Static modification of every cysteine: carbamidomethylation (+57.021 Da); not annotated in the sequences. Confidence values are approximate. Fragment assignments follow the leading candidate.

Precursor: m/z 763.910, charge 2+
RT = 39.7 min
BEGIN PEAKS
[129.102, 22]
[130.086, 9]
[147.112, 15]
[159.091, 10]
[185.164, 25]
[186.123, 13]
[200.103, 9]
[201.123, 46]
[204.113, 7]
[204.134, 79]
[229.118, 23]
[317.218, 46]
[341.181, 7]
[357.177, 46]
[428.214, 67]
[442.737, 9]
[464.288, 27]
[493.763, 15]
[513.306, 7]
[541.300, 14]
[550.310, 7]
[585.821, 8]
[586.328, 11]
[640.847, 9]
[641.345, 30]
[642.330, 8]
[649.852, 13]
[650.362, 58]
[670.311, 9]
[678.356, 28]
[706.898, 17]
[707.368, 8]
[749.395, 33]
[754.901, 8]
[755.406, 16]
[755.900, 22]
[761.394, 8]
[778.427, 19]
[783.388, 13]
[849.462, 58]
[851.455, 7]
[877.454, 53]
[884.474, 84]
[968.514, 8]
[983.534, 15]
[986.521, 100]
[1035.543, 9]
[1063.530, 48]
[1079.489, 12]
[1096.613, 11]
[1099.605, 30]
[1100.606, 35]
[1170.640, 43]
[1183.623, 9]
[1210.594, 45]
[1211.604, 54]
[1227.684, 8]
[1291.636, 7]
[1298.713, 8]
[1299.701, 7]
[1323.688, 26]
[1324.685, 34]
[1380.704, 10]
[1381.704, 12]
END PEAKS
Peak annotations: {"147.112": "y1 +K", "204.134": "y2 +G", "317.218": "y3 +L", "464.288": "y4 +F", "650.362": "y5 +W", "778.427": "y6 +Q", "849.462": "y7 +A", "986.521": "y8 +H", "493.763": "y8++", "1099.605": "y9 +L", "550.310": "y9++", "1170.640": "y10 +A", "585.821": "y10++", "1298.713": "y11 +Q", "649.852": "y11++", "229.118": "b2 +DL", "357.177": "b3 +Q", "428.214": "b4 +A", "541.300": "b5 +L", "678.356": "b6 +H", "749.395": "b7 +A", "877.454": "b8 +Q", "1063.530": "b9 +W", "1210.594": "b10 +F", "1323.688": "b11 +L", "1380.704": "b12 +G", "129.102": "y1-H2O", "130.086": "y1-NH3", "186.123": "y2-H2O", "761.394": "y6-NH3", "641.345": "y11-NH3++", "201.123": "a2", "513.306": "a5", "1035.543": "a9", "754.901": "p-H2O++", "755.406": "p-NH3++", "200.103": "internal-QA", "159.091": "Imm-W", "1100.606": "y9 M+1", "1211.604": "b10 M+1", "1324.685": "b11 M+1", "1381.704": "b12 M+1"}
Putative peptide: DLQALHAQWFLGK
Match confidence: 99%
Lower-ranked matches: none
PTMs: none
Chemical formula: C72H107N19O18
Matched intensity: 80%
Bond coverage: 11 of 12
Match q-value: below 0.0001
Species: Ferrimicrobium acidiphilum
Precursor neutral mass: 1525.805 Da

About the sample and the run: The biological source of the sample is Ferrimicrobium acidiphilum DSM 19497. Experimental condition: strain: DSM 19497; material: cells. Protease: trypsin. MS/MS on Orbitrap Fusion, fragmentation by HCD.